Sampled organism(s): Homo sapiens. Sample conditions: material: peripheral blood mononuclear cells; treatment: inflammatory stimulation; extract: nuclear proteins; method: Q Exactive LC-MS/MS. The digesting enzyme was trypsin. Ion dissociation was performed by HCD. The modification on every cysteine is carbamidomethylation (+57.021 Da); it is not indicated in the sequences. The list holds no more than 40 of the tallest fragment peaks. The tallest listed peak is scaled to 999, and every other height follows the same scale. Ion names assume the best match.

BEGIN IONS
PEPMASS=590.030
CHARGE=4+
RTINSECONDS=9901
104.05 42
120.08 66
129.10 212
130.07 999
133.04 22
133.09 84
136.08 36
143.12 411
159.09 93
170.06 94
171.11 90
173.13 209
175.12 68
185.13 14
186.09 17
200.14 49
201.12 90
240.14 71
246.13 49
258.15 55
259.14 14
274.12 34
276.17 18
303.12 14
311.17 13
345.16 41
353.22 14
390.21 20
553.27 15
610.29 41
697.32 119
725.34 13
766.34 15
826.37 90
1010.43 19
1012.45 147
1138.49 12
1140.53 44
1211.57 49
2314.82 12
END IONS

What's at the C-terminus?
Residue: arginine (R).

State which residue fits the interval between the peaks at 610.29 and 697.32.
A gap of 87.03 fits serine (S), residue mass 87.03.

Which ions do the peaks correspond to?
y_1 = 175.12, y_2 = 276.17, y_3 = 390.21, y_4 = 553.27, y_5 = 610.29, y_6 = 697.32, y_7 = 826.37, y_8 = 1012.45, y_9 = 1140.53, y_10 = 1211.57, b_2 = 171.11, b_3 = 258.15, y_2-17 = 259.14, b_3-18 = 240.14, b_4-18 = 353.22, a_2 = 143.12, internal-IS-28 = 173.13, internal-LA = 185.13, internal-AN = 186.09, internal-AK = 200.14, internal-IS = 201.12, internal-CL-28 = 246.13, internal-CL = 274.12, internal-CLA = 345.16, imm. M = 104.05, imm. C(cam) = 133.04, imm. Y = 136.08, imm. W = 159.09

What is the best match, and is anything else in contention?
GISLANWMCLAKWESGYNTR, 90%